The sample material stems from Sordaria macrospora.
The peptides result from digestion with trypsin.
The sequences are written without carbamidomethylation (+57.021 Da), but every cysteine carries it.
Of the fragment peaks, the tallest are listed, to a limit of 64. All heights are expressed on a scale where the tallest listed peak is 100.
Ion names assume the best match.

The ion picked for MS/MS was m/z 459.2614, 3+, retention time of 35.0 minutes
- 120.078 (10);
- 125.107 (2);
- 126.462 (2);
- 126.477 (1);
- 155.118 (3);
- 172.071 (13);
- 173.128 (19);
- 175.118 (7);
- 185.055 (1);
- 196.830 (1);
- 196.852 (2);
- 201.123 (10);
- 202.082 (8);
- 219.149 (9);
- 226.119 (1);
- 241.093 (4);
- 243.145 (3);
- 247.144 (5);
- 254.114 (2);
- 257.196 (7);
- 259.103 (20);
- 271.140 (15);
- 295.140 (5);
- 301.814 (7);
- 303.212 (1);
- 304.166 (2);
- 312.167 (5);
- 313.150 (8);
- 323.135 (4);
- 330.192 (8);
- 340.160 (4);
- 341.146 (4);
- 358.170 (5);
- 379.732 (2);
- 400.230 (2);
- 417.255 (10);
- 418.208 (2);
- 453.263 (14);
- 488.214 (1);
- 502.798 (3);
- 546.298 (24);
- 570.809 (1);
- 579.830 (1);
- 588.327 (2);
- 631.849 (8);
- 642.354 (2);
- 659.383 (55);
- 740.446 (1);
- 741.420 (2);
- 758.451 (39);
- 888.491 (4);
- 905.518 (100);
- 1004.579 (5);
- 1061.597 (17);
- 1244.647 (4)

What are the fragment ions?
175.118 = y1 | 303.212 = y2 | 417.255 = y3 | 546.298 = y4 | 659.383 = y5 | 330.192 = y5^2 | 758.451 = y6 | 379.732 = y6^2 | 905.518 = y7 | 453.263 = y7^2 | 1004.579 = y8 | 502.798 = y8^2 | 1061.597 = y9 | 588.327 = y10^2 | 631.849 = y11^2 | 201.123 = b2 | 400.230 = y3-NH3 | 642.354 = y5-NH3 | 740.446 = y6-H2O | 741.420 = y6-NH3 | 888.491 = y7-NH3 | 173.128 = a2 | 172.071 = int. NG | 202.082 = int. SN | 219.149 = int. VF-CO | 241.093 = int. SNG-H2O | 243.145 = int. NK | 247.144 = int. VF | 259.103 = int. SNG | 271.140 = int. NGV | 304.166 = int. GVF | 358.170 = int. SNGV | 418.208 = int. NGVF

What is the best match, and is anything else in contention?
LSNGVFVLENKR
Confidence: 99%

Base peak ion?
The peak at m/z 905.518 belongs to y7, i.e. the last 7 residues (FVLENKR), charge 1+.

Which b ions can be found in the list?
b2.

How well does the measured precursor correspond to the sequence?
Using the theoretical m/z of 459.2613, one obtains an error of +0.3 ppm.